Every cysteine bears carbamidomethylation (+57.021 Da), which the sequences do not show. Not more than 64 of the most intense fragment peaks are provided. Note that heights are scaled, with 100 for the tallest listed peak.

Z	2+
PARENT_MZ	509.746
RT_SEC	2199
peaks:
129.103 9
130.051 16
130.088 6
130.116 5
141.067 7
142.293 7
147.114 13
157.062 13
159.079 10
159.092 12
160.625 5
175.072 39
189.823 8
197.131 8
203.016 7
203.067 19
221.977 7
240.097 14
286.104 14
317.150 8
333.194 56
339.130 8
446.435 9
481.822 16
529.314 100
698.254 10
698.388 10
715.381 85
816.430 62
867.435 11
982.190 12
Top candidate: N[+0.9840]STGEPVWK
ID confidence: 99%
Modifications: deamidation on N1
Source protein: Sec1 family domain-containing protein 1 (SCFD1, Q8WVM8)
Residues: 36-44
Protein's organism: Homo sapiens
Residues whose order the peaks leave open: N1-S2, G4-E5, P6-V7
Peak assignments:
y1-H2O: 129.10
y1-NH3: 130.09
internal TG-H2O: 141.07
y1: 147.11
internal TG: 159.08
imm. W: 159.09
a2: 175.07
internal PV: 197.13
b2: 203.07
b3-H2O: 286.10
y2: 333.19
y4: 529.31
y6: 715.38
y7: 816.43

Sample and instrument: Sample species: Homo sapiens. The proteins underwent trypsin digestion. The method of fragmentation was HCD.